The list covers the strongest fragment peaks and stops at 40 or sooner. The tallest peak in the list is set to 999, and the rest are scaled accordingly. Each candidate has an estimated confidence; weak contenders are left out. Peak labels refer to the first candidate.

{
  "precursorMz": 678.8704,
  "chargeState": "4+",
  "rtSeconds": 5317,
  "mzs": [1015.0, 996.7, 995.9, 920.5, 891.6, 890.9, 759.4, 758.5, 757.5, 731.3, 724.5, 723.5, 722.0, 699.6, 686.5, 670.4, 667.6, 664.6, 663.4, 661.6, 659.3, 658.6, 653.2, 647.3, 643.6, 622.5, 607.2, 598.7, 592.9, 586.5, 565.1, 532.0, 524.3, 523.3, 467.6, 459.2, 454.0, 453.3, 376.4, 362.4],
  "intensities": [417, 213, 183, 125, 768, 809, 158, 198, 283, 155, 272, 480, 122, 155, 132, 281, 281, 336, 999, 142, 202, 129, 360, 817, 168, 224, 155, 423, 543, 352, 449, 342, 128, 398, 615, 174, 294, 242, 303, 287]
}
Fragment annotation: 376.4 (y1) | 523.3 (y2) | 686.5 (y3) | 757.5 (y4) | 920.5 (y5) | 890.9 (y13(2+)) | 995.9 (y15(2+)) | 586.5 (b3) | 723.5 (b4) | 362.4 (b4(2+)) | 467.6 (b6(2+)) | 532.0 (b12(3+)) | 565.1 (b13(3+)) | 598.7 (b14(3+)) | 453.3 (b2-H2O) | 524.3 (y2 13C) | 724.5 (b4 13C)
Candidate sequences:
  [+229.1629]-QLDHPLPTVHPQVTYAYM[+15.9949]K[+229.1629] [99%]
Modified residues: a TMT 6/10/11-plex tag on the N-terminus, oxidation on M18 and a TMT 6/10/11-plex tag on K19
Calculated monoisotopic mass: 2711.4511 Da
Mass error: +0.5 ppm
Cleavages seen: 10 of 18
Protein: Serine/threonine-protein kinase mTOR (MTOR, P42345)
Position in protein: 1684-1702
Protein's organism: Homo sapiens
Precursor neutral mass: 2711.452 Da
Order taken from the database: Q1-D3, P5-L6, P7-Q12

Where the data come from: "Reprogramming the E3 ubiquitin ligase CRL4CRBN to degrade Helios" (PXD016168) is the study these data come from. The sample was taken from Homo sapiens. The sample: run type: fraction series; strain: Jurkat; material: cells; health: T-cell acute lymphoblastic leukemia cell line; time: 4 hours; tmt channels: vehicle (DMSO) x3, ALV1 1 µM, ALV2 1 µM; fraction: 16. For digestion, trypsin was used. The spectra come from Orbitrap Fusion Lumos, and fragmentation was by CID. Fragment masses are of low resolution, good to about 0.5 m/z.